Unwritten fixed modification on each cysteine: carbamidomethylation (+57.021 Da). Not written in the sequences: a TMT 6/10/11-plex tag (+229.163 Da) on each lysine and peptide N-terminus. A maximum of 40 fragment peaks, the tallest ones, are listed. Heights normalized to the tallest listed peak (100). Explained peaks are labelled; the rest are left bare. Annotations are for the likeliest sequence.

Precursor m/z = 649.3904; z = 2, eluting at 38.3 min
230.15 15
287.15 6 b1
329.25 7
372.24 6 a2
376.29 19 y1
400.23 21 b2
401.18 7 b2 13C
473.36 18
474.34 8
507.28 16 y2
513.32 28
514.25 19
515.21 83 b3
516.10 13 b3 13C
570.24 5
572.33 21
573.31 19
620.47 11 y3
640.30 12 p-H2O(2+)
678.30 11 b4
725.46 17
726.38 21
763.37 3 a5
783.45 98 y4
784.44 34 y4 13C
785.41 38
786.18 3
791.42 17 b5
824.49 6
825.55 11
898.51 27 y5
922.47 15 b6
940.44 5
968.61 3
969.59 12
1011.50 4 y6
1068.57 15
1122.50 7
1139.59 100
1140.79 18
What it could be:
#1 GIDYLMK (confident, 99%)
Molecular formula: C54[13C]8H102N10[15N]2O15S
Protein match: Formate acetyltransferase 1 (pflB, P09373)
Measured neutral mass: 1296.766 Da
Termini: one end was not made by the enzyme

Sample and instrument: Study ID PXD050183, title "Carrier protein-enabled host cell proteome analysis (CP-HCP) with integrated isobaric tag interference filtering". Derived from Escherichia coli. Recorded for this sample: strain: DH5-alpha; material: cell lysate digest; medium: LB broth. Protein cleavage by trypsin. Fragment spectra were generated by CID and measured on Orbitrap Fusion. Fragment masses are of low resolution, good to about 0.5 m/z.